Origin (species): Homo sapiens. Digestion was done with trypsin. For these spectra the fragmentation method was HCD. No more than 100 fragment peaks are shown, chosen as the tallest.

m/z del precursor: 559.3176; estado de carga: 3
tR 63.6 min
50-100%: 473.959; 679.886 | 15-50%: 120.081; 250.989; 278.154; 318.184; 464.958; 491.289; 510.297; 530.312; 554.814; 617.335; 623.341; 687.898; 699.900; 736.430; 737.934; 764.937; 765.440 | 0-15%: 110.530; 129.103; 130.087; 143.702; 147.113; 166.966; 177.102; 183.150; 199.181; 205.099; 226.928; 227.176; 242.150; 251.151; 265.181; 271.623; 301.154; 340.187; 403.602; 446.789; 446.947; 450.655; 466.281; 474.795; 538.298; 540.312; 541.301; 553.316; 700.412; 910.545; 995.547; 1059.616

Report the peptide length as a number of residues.
Peptide length = 14 residues.

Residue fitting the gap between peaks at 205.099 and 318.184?
The distance between the peaks is 113.085, which fits the residue mass of leucine or isoleucine (L/I), 113.084.

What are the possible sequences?
FGILHLHLQPLEMK (prob. 0.99)

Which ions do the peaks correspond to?
679.89 (y11++) | 765.44 (y13++ isotope) | 623.34 (y10++) | 764.94 (y13++) | 617.34 (y5) | 120.08 (F immonium) | 699.90 (b12++) | 278.15 (y2) | 530.31 (b9++) | 736.43 (y12++) | 491.29 (y12+++) | 510.30 (y13+++) | 318.18 (b3) | 554.81 (y9++) | 129.10 (y1-H2O) | 199.18 (internal IL-CO) | 553.32 (prec-H2O+++) | 251.15 (internal LH) | 147.11 (y1) | 995.55 (y8) | 1059.62 (b9) | 227.18 (internal IL) | 340.19 (internal PLE) | 205.10 (b2) | 242.15 (internal LQ) | 466.28 (b8++) | 130.09 (y1-NH3) | 177.10 (a2)